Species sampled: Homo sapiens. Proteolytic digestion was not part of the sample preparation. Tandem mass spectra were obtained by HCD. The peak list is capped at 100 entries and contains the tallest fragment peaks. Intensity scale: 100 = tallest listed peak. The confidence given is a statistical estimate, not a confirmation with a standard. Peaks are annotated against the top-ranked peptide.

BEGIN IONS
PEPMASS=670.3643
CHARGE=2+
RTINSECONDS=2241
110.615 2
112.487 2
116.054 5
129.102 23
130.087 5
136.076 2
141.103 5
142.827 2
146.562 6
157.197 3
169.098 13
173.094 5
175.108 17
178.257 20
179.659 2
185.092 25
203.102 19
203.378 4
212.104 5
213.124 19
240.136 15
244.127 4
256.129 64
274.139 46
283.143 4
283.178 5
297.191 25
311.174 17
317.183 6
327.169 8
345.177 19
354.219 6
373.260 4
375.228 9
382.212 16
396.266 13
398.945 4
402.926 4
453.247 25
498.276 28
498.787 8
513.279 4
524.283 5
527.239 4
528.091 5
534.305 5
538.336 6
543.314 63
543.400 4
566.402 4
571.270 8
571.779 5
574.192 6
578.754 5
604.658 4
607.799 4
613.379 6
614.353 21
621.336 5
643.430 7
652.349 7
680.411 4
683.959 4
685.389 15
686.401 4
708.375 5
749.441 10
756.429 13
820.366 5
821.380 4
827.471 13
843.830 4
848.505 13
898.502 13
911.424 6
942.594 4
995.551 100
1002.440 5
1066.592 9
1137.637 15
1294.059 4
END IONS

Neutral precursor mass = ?
Multiplying (m/z − 1.00728) by 2 gives a neutral mass of 1338.714 Da.

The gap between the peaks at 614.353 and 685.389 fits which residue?
Peak-to-peak difference 71.036; matches alanine (A), residue mass 71.037.

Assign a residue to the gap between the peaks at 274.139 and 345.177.
The separation is 71.038, consistent with alanine (A) at residue mass 71.037.

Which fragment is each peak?
y3 +KVE (375.228) | y5 +PA (543.314) | y6 +A (614.353) | y7 +A (685.389) | y8 +A (756.429) | y9 +A (827.471) | y10 +A (898.502) | y11 +P (995.551) | y11 2+ (498.276) | y12 +A (1066.592) | y13 +A (1137.637) | b2 +TT (203.102) | b3 +A (274.139) | b4 +A (345.177) | b2-H2O (185.092) | b3-H2O (256.129) | b4-H2O (327.169) | b9-H2O (708.375) | a2 (175.108) | a4 (317.183) | int. AP-CO (141.103) | int. AP (169.098) | int. TA (173.094) | int. AAP (240.136) | int. PAK (297.191) | int. AAPA (311.174) | int. PAAAA (382.212) | int. PAAAAA (453.247)

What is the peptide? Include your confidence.
TTAAPAAAAAPAKVE
Confidence in the match: high

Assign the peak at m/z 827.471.
The ion observed at m/z 827.471 is y9. It represents the last 9 residues (AAAAPAKVE), charge 1+.

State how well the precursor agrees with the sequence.
The expected m/z is 670.3644, making the error -0.2 ppm.

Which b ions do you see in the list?
b2, b3 and b4.